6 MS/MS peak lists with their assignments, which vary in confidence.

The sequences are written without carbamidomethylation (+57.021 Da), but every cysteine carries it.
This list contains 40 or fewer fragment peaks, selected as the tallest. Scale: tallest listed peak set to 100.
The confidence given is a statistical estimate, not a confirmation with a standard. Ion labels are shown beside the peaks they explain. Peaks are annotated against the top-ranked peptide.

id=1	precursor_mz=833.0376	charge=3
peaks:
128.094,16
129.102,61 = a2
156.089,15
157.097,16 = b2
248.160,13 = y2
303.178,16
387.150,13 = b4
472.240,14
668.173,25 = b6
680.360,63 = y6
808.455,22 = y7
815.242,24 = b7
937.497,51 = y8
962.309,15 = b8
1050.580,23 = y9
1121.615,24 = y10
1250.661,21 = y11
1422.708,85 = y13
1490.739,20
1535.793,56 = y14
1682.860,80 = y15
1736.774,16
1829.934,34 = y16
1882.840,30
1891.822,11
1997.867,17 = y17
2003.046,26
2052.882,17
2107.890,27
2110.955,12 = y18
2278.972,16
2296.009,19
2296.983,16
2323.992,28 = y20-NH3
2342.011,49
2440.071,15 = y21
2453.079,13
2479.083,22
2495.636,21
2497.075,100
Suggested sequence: GVDDLDFFIGDEAIEKPTYATK plus an iron(III) ion in place of three protons (+52.911 Da), site not determined [0.90]
Source protein: Actin-related protein 3 (Actr3, Q99JY9)

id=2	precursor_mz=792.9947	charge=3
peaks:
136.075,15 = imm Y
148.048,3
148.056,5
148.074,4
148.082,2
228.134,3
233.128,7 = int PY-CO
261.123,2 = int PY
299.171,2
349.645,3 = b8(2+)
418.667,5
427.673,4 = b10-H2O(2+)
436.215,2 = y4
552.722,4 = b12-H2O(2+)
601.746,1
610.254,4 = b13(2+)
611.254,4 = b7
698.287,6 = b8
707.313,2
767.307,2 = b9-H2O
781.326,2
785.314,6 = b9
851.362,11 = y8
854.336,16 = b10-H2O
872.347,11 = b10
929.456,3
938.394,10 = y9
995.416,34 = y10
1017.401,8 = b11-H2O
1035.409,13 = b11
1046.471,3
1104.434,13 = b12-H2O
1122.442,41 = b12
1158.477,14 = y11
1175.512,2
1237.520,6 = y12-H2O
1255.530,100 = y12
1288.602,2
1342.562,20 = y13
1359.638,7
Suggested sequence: HGSGSGQSSSYSPYGSGS(fo)GWSSSR [0.10] / HGSGSGQSSSYSPYGSGSGWSSS(fo)R [0.05] / HGSGSGQSSSYSPYGSGSGWSS(fo)SR [0.05] / HGSGSGQSSSYSPYGSGSGWS(fo)SSR [0.05]

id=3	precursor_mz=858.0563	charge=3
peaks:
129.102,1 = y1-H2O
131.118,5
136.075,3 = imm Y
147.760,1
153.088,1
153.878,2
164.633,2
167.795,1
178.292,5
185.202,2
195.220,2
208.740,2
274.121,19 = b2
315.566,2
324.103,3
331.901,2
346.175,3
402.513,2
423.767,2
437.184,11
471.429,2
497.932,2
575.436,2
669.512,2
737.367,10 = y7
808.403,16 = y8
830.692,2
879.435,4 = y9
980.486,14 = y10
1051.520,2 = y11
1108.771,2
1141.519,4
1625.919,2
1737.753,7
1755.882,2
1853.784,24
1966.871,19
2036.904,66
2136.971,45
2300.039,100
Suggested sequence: LCY(ph)VALGFEQEMATAASSSSLEK [0.90]
Precursor mass error: +7.6 ppm | Bonds covered: 6 of 22 | Source protein: Actin, cytoplasmic 1 (Actb, Q3TIJ9) | Order taken from the database: L1-C2, Y3-M12, S17-K23

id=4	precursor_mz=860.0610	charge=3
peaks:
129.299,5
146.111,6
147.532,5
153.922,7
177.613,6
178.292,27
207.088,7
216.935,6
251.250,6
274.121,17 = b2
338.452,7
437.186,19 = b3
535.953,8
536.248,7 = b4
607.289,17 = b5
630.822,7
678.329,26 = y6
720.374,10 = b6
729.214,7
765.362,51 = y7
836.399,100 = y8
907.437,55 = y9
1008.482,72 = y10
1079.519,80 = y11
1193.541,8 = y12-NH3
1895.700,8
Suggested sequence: LCYVALDFEQEMATAASSSS(fo)LEK [0.30] / LCYVALDFEQEMATAASS(fo)SSLEK [0.30] / LCYVALDFEQEMATAASSS(fo)SLEK [0.30]

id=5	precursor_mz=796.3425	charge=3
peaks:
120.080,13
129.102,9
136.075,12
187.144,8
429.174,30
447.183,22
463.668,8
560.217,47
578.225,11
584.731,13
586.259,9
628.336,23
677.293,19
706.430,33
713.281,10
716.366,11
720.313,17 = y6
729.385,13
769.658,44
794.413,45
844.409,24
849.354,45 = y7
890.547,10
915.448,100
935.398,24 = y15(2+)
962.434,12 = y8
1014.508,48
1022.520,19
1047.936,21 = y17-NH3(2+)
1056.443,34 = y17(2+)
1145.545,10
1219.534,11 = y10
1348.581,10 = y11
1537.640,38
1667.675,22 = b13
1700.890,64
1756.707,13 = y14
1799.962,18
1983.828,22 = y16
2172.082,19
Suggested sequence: M(ox)QQNIQELEEQLEEEESAR plus a potassium ion in place of a proton (+37.956 Da), site not determined [0.90]
Source protein: Myosin-9 (Myh9, Q8VDD5)

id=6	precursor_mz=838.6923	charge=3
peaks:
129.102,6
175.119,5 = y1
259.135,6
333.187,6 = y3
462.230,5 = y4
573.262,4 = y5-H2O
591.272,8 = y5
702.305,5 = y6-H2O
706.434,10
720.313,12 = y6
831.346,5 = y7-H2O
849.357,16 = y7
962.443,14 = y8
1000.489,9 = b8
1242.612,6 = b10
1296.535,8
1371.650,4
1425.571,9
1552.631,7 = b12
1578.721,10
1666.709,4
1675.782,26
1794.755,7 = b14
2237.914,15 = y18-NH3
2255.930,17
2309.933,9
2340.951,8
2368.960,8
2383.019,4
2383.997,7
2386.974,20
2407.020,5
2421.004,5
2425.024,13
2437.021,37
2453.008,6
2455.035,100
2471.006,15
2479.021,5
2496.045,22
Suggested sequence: KMQQNIQELEEQLEEEESAR, carrying an iron(III) ion in place of three protons (+52.911 Da) at an undetermined site [0.40]

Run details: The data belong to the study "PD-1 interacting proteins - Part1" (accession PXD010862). organism=Mus musculus. For digestion, trypsin was used. Spectra from Orbitrap Fusion Lumos. Fragment m/z values are singly charged equivalents where a charge could be assigned, and as recorded otherwise.